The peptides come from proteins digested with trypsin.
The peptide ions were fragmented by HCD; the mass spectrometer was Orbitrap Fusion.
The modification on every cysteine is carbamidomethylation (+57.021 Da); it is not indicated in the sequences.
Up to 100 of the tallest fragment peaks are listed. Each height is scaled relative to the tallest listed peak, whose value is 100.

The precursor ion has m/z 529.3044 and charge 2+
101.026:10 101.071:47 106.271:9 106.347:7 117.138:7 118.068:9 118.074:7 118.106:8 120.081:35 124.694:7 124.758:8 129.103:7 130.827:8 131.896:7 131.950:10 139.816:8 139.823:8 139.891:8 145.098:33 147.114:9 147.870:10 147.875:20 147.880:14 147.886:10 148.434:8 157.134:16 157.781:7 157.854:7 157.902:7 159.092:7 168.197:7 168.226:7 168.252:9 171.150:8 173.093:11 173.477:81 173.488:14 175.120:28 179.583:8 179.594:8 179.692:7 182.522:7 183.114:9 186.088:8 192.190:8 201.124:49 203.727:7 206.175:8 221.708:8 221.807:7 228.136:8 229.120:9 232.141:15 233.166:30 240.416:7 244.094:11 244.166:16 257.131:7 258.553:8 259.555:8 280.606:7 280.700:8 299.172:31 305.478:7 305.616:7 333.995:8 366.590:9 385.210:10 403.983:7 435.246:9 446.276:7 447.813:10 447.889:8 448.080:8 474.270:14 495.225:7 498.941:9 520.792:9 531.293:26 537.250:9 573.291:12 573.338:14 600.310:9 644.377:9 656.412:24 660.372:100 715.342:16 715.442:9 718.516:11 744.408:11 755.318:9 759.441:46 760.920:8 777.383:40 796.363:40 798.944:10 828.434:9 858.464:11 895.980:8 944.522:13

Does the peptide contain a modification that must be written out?
The answer is no.

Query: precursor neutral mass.
The calculation (m/z − 1.00728) × 2 returns 1056.594 Da.

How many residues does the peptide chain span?
Residue count: 10.

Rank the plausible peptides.
  LGQVSVIEGR, firm, 99%

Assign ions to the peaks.
Q immonium at 101.071, y1 at 175.120, y2 at 232.141, b3 at 299.172, y8-H2O++ at 435.246, y4 at 474.270, precursor-NH3++ at 520.792, y5 at 573.338, y6 at 660.372, y7 at 759.441, y9 at 944.522

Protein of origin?
Zinc finger/thioredoxin putative domain-containing protein (DVU_1589, Q72BP5), residues 149 to 158.